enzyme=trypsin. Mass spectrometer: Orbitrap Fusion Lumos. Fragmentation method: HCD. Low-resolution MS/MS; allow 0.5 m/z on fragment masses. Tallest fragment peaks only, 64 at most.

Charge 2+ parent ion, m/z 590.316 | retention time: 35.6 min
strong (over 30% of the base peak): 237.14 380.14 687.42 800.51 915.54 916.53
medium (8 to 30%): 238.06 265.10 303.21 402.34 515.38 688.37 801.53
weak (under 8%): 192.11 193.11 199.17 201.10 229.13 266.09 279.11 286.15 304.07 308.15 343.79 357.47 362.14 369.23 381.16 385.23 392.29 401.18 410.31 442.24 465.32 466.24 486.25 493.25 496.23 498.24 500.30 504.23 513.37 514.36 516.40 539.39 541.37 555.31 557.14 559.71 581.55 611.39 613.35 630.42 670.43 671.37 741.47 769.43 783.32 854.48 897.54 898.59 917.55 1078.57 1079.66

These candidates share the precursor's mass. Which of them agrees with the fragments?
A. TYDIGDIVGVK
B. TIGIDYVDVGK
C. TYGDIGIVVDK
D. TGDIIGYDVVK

TYDIGDIVGVK, choice A.

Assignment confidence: near certain
Labelled peaks: a2 (237.14); b2 (265.10); y3-NH3 (286.15); y3 (303.21); b3-H2O (362.14); b3 (380.14); b3 M+1 (381.16); y4-NH3 (385.23); y4 (402.34); y5 (515.38); y5 M+1 (516.40); y6-NH3 (613.35); y6 (630.42); y7-NH3 (670.43); y7-NH3 M+1 (671.37); y7 (687.42); y7 M+1 (688.37); y8 (800.51); y8 M+1 (801.53); y9-NH3 (898.59); y9 (915.54); y9 M+1 (916.53); y10 (1078.57); y10 M+1 (1079.66)